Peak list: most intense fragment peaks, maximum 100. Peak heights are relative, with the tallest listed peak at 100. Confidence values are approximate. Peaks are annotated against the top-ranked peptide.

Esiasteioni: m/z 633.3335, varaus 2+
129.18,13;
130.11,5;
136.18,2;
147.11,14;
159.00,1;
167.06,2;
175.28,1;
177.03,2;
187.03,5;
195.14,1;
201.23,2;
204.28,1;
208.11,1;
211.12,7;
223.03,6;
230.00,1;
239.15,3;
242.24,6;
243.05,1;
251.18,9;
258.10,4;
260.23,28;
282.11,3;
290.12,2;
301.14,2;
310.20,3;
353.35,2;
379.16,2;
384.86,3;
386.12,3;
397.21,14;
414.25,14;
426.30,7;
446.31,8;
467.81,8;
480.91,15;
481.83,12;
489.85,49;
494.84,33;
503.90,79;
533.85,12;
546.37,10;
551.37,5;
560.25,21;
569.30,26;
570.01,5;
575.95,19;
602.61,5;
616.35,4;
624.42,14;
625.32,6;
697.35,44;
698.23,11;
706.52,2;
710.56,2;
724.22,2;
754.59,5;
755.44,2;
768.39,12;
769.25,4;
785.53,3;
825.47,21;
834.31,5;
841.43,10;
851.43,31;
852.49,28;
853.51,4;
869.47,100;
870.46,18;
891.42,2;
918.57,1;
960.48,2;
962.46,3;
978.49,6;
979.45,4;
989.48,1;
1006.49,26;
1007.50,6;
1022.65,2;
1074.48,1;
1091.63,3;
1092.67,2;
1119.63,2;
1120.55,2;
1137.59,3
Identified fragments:
147.11 y1+ +K
260.23 y2+ +L
569.30 y5+ +ATH
852.49 y8+ +PAD
575.95 y11++ +AAR
187.03 b2+ +DA
258.10 b3+ +A
414.25 b4+ +R
697.35 b7+ +PAD
768.39 b8+ +A
869.47 b9+ +T
1006.49 b10+ +H
503.90 b10++
1119.63 b11+ +L
560.25 b11++
129.18 y1-H2O+
242.24 y2-H2O+
551.37 y5-H2O+
851.43 b9-H2O+
494.84 b10-H2O++
841.43 a9+
978.49 a10+
1091.63 a11+
397.21 b4-NH3+ or y3+
624.42 p-H2O++
698.23 b7+ 13C
769.25 b8+ 13C
853.51 y8+ 13C
870.46 b9+ 13C
1007.50 b10+ 13C
Best candidate: DAARPADATHLK
Est. probability: 99%
Other contenders: none found
Modifications: none
Molecular formula: C53H88N18O18
Theoretical neutral mass: 1264.6524 Da
Precursor mass error: +0.0 ppm
Matched intensity: 69%
Bonds covered: 9 of 11
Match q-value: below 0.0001
From protein: Formiminoglutamate deiminase (hutF, A0QRN5)
Order not fixed by the main ion series: P5-D7

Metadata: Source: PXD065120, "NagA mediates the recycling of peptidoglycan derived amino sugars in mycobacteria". The sample was prepared from Mycolicibacterium smegmatis. Sample conditions: material: whole cells; medium: Middlebrook 7H9; time: mid-exponential phase (OD600 0.8); genotype: nagA deletion mutant. Digest: trypsin. Run on Orbitrap Fusion. The fragment scans are low resolution (about ±0.5 m/z).